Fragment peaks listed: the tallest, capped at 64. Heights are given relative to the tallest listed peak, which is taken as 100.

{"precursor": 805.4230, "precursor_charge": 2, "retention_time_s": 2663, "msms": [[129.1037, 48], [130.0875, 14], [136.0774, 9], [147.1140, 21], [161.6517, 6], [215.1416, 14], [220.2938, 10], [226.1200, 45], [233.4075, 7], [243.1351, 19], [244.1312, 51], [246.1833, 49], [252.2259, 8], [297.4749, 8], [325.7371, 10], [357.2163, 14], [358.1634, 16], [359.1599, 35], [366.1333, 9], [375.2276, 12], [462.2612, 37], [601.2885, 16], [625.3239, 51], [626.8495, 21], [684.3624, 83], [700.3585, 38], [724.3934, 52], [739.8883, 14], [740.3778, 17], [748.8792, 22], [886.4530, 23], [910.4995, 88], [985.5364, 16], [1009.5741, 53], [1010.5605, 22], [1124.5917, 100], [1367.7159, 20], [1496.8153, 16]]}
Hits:
1. LEDKDVSVVYSEVK (confidence 99%)
Error: +4.2 ppm
Bonds covered: 12 of 13
Protein's organism: Homo sapiens
Observed mass: 1608.831 Da
Interpreted peaks: 129.1037 y1-H2O, 130.0875 y1-NH3, 136.0774 imm Y, 147.1140 y1, 215.1416 a2, 243.1351 b2, 244.1312 int DK, 246.1833 y2, 357.2163 y3-H2O, 358.1634 b3, 359.1599 int DKD, 375.2276 y3, 462.2612 y4, 601.2885 b5, 625.3239 y5, 626.8495 y11(2+), 684.3624 y12(2+), 700.3585 b6, 724.3934 y6, 740.3778 y13-NH3(2+), 748.8792 y13(2+), 886.4530 b8, 910.4995 y8, 985.5364 b9, 1009.5741 y9, 1124.5917 y10, 1367.7159 y12

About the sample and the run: Sample origin: Homo sapiens. The technique used to fragment the peptides was HCD.